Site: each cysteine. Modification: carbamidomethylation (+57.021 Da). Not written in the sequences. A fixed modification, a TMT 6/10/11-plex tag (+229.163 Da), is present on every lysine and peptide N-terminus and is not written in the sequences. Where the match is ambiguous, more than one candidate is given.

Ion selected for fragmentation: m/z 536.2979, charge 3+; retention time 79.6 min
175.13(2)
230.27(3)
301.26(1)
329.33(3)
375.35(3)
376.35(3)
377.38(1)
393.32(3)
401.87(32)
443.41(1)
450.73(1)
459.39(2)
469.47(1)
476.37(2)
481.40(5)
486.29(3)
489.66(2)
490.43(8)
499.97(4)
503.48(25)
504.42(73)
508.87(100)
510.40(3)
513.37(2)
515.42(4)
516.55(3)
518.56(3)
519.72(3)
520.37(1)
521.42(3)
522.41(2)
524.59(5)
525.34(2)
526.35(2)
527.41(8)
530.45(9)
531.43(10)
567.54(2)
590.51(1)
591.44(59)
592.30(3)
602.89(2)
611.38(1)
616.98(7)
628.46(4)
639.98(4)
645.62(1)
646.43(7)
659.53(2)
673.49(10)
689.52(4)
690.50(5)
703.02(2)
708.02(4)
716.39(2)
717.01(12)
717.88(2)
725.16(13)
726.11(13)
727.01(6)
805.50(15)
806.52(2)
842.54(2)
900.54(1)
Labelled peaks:
175.13  y1 +R
375.35  y3 +LS
531.43  y5 +GV
646.43  y6 +D
401.87  y7++ +R
508.87  y9++ +VD
639.98  y11++ +FD
329.33  b1 +V
591.44  b3 +FD
690.50  b4 +V
805.50  b5 +D
481.40  b6++ +R
567.54  b8++ +DG
616.98  b9++ +V
673.49  b10++ +L
717.01  b11++ +S
513.37  y5-H2O
628.46  y6-H2O
592.30  b3 isotope
806.52  b5 isotope
Sequence: VFDVDRDGVLSR
Match probability: 99%
PTMs: only the fixed ones | Chemical formula: C67[13C]4H116N19[15N]O22 | Precursor mass error: +2.6 ppm | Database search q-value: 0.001 | Source protein: Ubiquitin carboxyl-terminal hydrolase 32 (USP32, Q8NFA0) | Residues: 275-286 | Organism: Homo sapiens | Residues whose order the peaks leave open: F2-D3

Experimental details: organism=Homo sapiens. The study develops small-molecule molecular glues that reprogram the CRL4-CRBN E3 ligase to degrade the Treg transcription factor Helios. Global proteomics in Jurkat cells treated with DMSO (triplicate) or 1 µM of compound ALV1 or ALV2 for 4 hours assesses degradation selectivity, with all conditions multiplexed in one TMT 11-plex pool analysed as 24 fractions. Urea lysis, reduction/alkylation, methanol/chloroform precipitation, LysC/trypsin digestion, TMT 11-plex labelling, high-pH reversed-phase fractionation into 24 pooled fractions; nanoLC 190 min gradient on Orbitrap Fusion Lumos. Sample details: run type: fraction series; strain: Jurkat; material: cells; health: T-cell acute lymphoblastic leukemia cell line; time: 4 hours; tmt channels: vehicle (DMSO) x3, ALV1 1 µM, ALV2 1 µM; fraction: 18. Proteins were cut into peptides with trypsin. Instrument = Orbitrap Fusion Lumos; fragmentation = CID. Fragment m/z values are accurate only to about 0.5.